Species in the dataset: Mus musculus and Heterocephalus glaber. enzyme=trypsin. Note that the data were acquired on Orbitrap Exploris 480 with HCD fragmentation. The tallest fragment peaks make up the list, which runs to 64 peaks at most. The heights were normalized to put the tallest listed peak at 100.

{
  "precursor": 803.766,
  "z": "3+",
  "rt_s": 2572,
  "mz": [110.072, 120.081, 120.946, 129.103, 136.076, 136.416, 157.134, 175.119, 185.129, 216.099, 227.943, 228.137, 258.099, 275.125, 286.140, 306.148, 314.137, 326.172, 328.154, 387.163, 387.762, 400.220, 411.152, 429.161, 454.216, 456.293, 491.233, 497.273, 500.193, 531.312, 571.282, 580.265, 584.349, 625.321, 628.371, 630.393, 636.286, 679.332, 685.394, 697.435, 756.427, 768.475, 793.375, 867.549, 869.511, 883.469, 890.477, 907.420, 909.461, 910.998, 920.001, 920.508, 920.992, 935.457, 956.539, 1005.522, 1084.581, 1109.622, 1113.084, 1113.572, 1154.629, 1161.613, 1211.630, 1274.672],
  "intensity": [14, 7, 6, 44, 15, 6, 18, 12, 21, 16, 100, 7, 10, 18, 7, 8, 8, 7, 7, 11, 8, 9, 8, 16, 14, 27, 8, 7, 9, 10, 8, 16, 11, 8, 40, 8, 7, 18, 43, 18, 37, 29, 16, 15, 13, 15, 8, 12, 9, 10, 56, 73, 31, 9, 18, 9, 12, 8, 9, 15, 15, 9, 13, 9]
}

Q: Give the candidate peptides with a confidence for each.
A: LASQGNPPLKEW[Trp->Kynurenin]QSLAGPPSSKL
Est. probability: 0.90
Alternatives: none close

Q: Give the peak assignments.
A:
y5	531.312
y6	628.371
y7	685.394
y8	756.427
y9	869.511
y10	956.539
y11	1084.581
y12	1274.672
y17 2+	920.001
y19 2+	1005.522
y21 2+	1113.084
b2	185.129
b4	400.220
b6	571.282
y17-H2O 2+	910.998
a2	157.134
internal-SQGN	387.163
internal-PPSSK	497.273
y17 2+ isotope	920.508